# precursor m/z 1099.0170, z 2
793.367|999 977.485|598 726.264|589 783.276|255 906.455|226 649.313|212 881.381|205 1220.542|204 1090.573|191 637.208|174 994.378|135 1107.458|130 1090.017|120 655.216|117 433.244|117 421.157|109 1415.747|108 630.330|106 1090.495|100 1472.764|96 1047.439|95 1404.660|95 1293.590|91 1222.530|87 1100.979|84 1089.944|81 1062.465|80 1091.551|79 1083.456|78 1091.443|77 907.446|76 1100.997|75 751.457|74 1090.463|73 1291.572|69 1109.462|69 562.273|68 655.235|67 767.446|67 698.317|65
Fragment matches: y4 at 433.244; y5 at 562.273; y6 at 649.313; y8 at 793.367; y9 at 906.455; y10 at 977.485; y11 at 1090.573; b5 at 655.216; b6 at 726.264; b7 at 783.276; b9 at 994.378; b10 at 1107.458; b11 at 1220.542; b12 at 1291.572; b13 at 1404.660; b5-18 at 637.208; parent-18^2 at 1090.017; parent-17^2 at 1090.495
Plausible peptides:
* (fo)-SFC(pam)SMAGPNLIAIGSSESAQK, 85%
PTMs: formylation on the N-terminus and propionamide on C3 | Chemical formula: C92H149N25O33S2 | Error: +0.2 ppm | Explained intensity: 69% | Bonds covered: 11 of 20 | Protein: N(G),N(G)-dimethylarginine dimethylaminohydrolase 1 (DDAH1, O94760) | Position in protein: 176-196 | Species: Homo sapiens

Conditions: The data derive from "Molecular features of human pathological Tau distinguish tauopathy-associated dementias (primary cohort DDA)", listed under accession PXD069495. The sample derives from Homo sapiens. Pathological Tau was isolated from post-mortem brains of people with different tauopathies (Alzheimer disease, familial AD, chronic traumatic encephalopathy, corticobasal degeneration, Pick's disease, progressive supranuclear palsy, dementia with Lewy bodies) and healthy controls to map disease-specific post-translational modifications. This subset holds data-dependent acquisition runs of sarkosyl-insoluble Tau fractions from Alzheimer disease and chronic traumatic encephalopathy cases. Sample conditions: material: cerebral cortex; clinical group: chronic traumatic encephalopathy; extract: sarkosyl-insoluble fraction. Digested with trypsin. Measurements were performed with timsTOF Pro as the instrument.